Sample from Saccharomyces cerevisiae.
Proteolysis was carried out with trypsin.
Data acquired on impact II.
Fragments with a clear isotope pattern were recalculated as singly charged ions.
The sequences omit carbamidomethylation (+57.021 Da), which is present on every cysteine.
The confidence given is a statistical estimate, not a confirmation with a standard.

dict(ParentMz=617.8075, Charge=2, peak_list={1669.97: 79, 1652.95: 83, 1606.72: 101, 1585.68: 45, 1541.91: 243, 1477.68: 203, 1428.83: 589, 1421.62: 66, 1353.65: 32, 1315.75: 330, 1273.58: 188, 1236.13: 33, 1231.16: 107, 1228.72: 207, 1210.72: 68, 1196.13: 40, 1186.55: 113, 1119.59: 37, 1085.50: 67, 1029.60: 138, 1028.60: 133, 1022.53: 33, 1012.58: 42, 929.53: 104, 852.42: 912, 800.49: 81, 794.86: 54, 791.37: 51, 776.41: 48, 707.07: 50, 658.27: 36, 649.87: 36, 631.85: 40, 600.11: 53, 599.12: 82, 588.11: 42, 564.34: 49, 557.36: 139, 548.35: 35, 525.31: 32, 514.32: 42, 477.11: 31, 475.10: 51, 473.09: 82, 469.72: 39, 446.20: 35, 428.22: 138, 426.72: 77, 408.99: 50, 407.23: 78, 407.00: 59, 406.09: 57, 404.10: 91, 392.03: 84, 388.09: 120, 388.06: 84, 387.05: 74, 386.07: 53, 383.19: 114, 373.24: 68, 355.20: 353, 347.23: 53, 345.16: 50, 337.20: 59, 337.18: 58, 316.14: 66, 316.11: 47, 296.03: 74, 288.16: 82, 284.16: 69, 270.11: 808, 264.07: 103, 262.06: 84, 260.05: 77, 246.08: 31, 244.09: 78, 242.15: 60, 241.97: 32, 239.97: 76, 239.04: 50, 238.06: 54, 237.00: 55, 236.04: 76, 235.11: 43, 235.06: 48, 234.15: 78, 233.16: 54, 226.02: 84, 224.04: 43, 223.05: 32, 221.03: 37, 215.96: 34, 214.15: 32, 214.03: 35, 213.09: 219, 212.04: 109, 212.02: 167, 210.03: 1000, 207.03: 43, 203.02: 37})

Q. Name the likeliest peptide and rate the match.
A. DPGIPSNFPYK - fairly high

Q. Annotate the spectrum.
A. 213.09: b2, 270.11: b3, 355.20: a4, 383.19: b4, 407.23: y3, 426.72: y7++, 446.20: internal-PSNF, 852.42: y7, 1022.53: y9, 1119.59: y10

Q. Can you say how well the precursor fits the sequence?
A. Theoretical m/z 617.8088; mass error -2.1 ppm.

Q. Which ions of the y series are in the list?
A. y3, y7, y9 and y10.